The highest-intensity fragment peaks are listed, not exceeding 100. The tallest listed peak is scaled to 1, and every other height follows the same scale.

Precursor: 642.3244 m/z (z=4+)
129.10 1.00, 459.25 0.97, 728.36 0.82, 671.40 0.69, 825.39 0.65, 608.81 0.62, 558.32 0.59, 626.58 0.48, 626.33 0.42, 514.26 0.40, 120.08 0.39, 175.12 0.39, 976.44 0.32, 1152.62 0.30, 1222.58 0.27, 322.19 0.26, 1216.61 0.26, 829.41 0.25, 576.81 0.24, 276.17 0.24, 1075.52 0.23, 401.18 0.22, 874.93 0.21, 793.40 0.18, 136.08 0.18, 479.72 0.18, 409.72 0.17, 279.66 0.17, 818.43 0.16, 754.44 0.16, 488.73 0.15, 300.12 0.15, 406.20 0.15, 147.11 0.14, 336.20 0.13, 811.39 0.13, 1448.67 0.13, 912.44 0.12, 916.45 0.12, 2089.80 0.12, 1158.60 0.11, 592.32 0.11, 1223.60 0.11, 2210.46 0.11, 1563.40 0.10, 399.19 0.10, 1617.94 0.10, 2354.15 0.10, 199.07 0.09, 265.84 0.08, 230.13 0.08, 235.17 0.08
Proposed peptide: REDIVDTM[+15.9949]VFKPSDVM[+15.9949]LVHFR
Confidence in the match: confident
Modified residues: oxidation on M8 and oxidation on M16; Chemical formula: C113H180N30O34S2; Theoretical neutral mass: 2565.2720 Da; Precursor error: -1.4 ppm; Cleavages seen: 15 of 20; From protein: Ataxin-2-like protein (ATXN2L, Q8WWM7); Residues: 176-196; Residues whose order the peaks leave open: R1-D3, V5-D6, P12-D14
Assignments:
- 459.25: y3
- 728.36: b6
- 671.40: y5
- 825.39: b14++
- 608.81: y10++
- 558.32: y4
- 626.58: precursor-CH4SO++++ 13C
- 626.33: precursor-CH4SO++++
- 514.26: b4
- 120.08: immonium F
- 175.12: y1
- 976.44: b8
- 1152.62: y10-CH4SO
- 1222.58: b10
- 322.19: y2
- 1216.61: y10
- 829.41: b7
- 576.81: y10-CH4SO++
- 276.17: internal FK
- 1075.52: b9
- 401.18: b3
- 874.93: b15++
- 479.72: b8-H2O++
- 409.72: y6++
- 279.66: y4++
- 818.43: y6
- 754.44: y6-CH4SO
- 488.73: b8++
- 300.12: internal PSD
- 336.20: y5++
- 811.39: b7-H2O
- 912.44: b8-CH4SO
- 399.19: internal PSDV
- 230.13: y3++

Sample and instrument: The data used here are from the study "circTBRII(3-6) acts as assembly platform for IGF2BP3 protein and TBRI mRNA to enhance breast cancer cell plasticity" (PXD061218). The biological source of the sample is Homo sapiens. Sample conditions: strain: MDA-MB-231; material: cell lysate; extract: RNA pull-down with biotinylated antisense probe, on-bead tryptic digest. The peptides result from digestion with trypsin. Acquisition details: instrument Orbitrap Exploris 480, fragmentation HCD.